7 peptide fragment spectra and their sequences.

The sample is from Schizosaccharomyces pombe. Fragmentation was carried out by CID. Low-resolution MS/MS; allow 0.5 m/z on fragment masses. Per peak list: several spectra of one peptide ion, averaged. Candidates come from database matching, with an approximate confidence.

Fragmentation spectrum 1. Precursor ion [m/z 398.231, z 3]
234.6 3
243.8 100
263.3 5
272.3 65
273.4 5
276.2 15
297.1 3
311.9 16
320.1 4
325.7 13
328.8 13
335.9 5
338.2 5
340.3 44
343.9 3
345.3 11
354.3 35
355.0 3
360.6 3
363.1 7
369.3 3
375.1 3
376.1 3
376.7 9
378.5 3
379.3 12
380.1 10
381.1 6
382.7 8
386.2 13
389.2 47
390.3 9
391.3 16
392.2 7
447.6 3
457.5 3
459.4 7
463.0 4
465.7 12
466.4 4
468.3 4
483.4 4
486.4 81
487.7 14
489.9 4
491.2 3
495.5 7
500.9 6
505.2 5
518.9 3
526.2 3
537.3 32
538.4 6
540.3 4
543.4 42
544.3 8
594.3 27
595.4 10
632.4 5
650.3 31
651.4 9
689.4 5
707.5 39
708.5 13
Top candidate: IAHSGALGPLTR (almost certain, 99%)
Explained intensity: 65%
Bonds covered: 6 of 11
Peak labels: 243.8 (y4^2); 486.4 (y4); 272.3 (y5^2); 389.2 (y3); 543.4 (y5); 707.5 (b8); 354.3 (b8^2); 537.3 (b6); 650.3 (b7); 391.3 (b4-H2O); 276.2 (y2); 325.7 (b7^2); 328.8 (y6^2); 708.5 (b8 13C); 345.3 (b8-H2O^2); 651.4 (b7 13C); 390.3 (y3 13C); 544.3 (y5 13C); 538.4 (b6 13C); 466.4 (b5)

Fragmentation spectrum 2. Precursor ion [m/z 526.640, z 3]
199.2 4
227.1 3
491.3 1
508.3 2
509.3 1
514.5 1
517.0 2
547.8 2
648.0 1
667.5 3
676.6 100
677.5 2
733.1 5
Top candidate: IIGSLLEFHLPNPK (highly likely, 90%)
Explained intensity: 87%
Bonds covered: 2 of 13
Peak labels: 676.6 (y12^2); 733.1 (y13^2); 199.2 (a2); 667.5 (y12-H2O^2)

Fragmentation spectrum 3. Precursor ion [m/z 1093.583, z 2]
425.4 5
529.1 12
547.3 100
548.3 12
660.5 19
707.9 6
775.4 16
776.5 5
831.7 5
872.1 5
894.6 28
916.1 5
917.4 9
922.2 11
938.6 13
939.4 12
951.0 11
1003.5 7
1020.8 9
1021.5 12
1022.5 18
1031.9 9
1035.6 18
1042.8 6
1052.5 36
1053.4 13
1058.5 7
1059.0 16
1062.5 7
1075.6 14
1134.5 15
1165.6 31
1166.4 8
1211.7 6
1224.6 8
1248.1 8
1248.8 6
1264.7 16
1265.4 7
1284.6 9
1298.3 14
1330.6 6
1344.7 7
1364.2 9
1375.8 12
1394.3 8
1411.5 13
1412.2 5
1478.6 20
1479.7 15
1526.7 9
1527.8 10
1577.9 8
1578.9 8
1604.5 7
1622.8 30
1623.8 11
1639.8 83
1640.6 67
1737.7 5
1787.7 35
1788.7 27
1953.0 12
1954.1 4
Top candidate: GLDIPLVDVVINYDIPTDSK (almost certain, 99%)
Explained intensity: 65%
Bonds covered: 12 of 19
Peak labels: 547.3 (y5); 1639.8 (b15); 1052.5 (y9); 1787.7 (y16); 1165.6 (y10); 1622.8 (b15-NH3); 894.6 (a9 or y16^2); 1788.7 (y16 13C); 1478.6 (y13); 660.5 (y6); 1035.6 (y9-NH3); 775.4 (y7); 1264.7 (y11); 1134.5 (b11); 1479.7 (y13 13C); 938.6 (y8); 1053.4 (y9 13C); 1021.5 (b10); 548.3 (y5 13C); 1953.0 (b18); 1623.8 (b15-NH3 13C); 951.0 (y17^2); 1527.8 (b14 13C); 1526.7 (b14); 1578.9 (y14 13C); 1166.4 (y10 13C); 1577.9 (y14); 1003.5 (b10-H2O); 1248.8 (b12); 776.5 (y7 13C); 1954.1 (b18 13C)

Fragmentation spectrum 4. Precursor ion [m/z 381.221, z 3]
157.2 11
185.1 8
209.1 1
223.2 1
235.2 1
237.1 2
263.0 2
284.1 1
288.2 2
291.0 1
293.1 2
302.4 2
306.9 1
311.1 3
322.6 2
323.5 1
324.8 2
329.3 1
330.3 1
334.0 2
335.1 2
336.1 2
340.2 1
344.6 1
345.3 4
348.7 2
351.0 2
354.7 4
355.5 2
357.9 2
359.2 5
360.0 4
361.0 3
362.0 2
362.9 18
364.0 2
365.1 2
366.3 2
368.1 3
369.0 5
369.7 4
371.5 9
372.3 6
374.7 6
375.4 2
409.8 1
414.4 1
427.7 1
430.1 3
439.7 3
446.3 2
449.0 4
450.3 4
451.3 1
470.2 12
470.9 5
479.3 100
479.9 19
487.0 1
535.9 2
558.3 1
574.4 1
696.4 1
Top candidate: AIVHFQSALR (almost certain, 99%)
Explained intensity: 46%
Bonds covered: 4 of 9
Peak labels: 479.3 (y8^2); 470.2 (y8-H2O^2); 157.2 (a2 or y1-H2O); 185.1 (b2); 359.2 (y3); 446.3 (y4); 288.2 (y2)

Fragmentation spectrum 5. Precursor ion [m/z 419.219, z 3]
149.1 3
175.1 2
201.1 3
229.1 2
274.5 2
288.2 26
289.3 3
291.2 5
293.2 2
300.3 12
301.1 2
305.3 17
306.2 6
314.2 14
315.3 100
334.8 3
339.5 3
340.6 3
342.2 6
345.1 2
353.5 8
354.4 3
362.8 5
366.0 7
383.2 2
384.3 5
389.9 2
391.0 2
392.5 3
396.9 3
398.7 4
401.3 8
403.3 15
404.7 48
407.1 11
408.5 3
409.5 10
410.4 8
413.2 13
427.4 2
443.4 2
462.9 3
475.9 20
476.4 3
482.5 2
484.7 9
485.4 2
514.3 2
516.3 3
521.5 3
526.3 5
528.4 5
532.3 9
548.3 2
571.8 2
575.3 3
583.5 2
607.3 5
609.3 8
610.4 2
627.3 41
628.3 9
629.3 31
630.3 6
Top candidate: AAHVFTPEDLR (almost certain, 99%)
Explained intensity: 59%
Bonds covered: 6 of 10
Peak labels: 315.3 (y5^2); 627.3 (b6); 629.3 (y5); 288.2 (y2); 475.9 (b9-H2O^2); 305.3 (b6-H2O^2); 403.3 (y3); 314.2 (b6^2); 413.2 (parent-H2O^3); 532.3 (y4); 628.3 (b6 13C); 484.7 (b9^2); 609.3 (b6-H2O); 630.3 (y5 13C); 526.3 (b5); 514.3 (y4-H2O); 610.4 (b6-H2O 13C); 175.1 (y1)

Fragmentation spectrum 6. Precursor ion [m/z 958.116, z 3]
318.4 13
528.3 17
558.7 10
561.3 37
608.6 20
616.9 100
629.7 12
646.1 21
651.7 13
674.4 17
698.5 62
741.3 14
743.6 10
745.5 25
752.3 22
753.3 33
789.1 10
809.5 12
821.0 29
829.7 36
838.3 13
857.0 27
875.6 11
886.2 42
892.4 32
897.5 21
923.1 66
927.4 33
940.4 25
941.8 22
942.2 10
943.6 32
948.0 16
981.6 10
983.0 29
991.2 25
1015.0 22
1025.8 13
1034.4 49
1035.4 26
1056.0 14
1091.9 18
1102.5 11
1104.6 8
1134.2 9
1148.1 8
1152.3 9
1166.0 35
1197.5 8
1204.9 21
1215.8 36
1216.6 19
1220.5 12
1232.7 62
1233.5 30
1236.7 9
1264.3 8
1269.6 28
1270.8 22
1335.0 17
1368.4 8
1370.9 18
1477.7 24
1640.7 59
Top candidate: DLM[Oxidation]VNSESPIIDFYPENFALDQNGK (highly likely, 90%)
Explained intensity: 44%
Bonds covered: 10 of 24
Peak labels: 616.9 (y11^2); 698.5 (y12^2); 1232.7 (y11); 1640.7 (b14); 1034.4 (y18^2); 886.2 (y15^2); 561.3 (y5); 829.7 (y14^2); 1215.8 (b11); 892.4 (y8 or b8); 1233.5 (y11 13C); 745.5 (y7); 991.2 (y17^2 or b17^2); 1477.7 (b13); 1335.0 (b23^2); 674.4 (y6); 318.4 (y3); 1102.5 (b10)

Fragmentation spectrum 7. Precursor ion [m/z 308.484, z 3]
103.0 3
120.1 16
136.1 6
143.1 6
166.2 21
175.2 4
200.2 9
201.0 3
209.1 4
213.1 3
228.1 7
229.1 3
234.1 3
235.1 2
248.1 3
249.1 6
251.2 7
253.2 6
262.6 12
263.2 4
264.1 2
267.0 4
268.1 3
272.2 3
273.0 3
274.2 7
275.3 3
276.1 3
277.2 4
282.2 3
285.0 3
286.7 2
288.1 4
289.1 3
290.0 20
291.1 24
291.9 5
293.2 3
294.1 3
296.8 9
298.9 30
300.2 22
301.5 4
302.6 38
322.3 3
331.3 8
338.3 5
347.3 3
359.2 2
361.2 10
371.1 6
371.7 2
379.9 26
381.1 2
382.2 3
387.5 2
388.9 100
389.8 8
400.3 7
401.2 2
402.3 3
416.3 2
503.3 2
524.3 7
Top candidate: FDHYSVR (almost certain, 99%)
Explained intensity: 43%
Bonds covered: 6 of 6
Peak labels: 388.9 (y6^2); 302.6 (parent-H2O^3); 379.9 (y6-H2O^2); 120.1 (F immonium); 262.6 (y4^2); 361.2 (y3); 331.3 (y5^2); 274.2 (y2); 524.3 (y4); 136.1 (Y immonium); 175.2 (y1)